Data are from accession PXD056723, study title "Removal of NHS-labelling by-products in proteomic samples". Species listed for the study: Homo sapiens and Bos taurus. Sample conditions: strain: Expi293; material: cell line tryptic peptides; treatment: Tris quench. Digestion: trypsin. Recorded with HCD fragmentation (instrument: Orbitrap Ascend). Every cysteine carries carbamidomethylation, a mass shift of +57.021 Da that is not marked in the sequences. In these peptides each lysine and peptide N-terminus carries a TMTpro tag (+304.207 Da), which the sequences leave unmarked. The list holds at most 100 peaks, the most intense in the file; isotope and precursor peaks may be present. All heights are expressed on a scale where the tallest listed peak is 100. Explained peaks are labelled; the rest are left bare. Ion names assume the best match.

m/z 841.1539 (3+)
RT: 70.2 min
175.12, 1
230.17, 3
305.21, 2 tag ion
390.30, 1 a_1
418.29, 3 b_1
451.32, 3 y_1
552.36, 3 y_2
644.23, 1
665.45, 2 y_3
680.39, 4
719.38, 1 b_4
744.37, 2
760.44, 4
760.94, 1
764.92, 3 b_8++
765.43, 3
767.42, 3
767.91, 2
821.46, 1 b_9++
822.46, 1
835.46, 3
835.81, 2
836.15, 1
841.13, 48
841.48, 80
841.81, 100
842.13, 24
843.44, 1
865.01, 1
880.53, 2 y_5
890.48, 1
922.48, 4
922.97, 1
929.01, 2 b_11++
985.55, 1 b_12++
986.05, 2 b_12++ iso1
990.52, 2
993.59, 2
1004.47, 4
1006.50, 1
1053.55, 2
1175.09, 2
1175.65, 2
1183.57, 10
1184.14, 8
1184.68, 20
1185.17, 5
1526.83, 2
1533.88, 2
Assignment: IGEDYVKDLSQLTK
Estimated probability: 99%
Other candidates: none in contention
Molecular formula: C95[13C]21H192N20[15N]6O34; Error: -8.8 ppm; Cleavages seen: 7 of 13; Observed mass: 2520.440 Da